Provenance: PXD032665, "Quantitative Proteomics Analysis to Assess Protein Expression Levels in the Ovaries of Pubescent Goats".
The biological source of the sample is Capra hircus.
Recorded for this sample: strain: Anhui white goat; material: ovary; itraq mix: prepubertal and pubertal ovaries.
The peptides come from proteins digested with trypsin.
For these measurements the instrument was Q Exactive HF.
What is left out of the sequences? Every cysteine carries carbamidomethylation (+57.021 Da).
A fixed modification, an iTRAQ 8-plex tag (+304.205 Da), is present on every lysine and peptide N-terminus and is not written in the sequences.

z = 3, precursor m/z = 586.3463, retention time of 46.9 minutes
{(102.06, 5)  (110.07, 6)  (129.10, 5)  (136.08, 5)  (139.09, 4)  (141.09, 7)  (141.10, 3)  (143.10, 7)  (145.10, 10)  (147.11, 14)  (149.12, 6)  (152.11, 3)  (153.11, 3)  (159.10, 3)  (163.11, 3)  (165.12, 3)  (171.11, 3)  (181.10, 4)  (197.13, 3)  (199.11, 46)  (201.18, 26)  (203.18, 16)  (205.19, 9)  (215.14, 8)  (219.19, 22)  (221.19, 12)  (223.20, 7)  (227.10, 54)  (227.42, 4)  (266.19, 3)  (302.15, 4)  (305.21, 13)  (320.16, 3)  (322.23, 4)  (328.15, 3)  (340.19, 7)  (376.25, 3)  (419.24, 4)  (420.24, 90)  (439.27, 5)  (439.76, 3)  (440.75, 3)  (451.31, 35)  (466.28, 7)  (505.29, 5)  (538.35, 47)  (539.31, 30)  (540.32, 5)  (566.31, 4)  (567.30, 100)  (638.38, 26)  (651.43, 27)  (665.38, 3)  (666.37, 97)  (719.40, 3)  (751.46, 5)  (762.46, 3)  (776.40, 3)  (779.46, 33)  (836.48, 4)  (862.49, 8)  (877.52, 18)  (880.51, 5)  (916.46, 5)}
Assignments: 102.06 -> E immonium | 171.11 -> internal-TP-CO | 181.10 -> internal-TP-H2O | 199.11 -> internal-TP | 227.10 -> internal-PE | 305.21 -> cleaved tag | 328.15 -> internal-TPE | 420.24 -> b1 | 439.27 -> y5^2 | 451.31 -> y1 | 538.35 -> y2 | 539.31 -> a2 | 567.30 -> b2 | 638.38 -> a3 | 651.43 -> y3 | 666.37 -> b3 | 751.46 -> a4 | 762.46 -> y4-H2O | 779.46 -> b4 | 862.49 -> b5-H2O | 877.52 -> y5 | 880.51 -> b5
Interpretation: DFVLTPELSK
Reliability: 99%
Mods: only the fixed ones
Formula: C67[13C]14H133N17[15N]2O23
Monoisotopic mass: 1756.0232 Da
Explained intensity: 72%
Order not fixed by the main ion series: P6-E7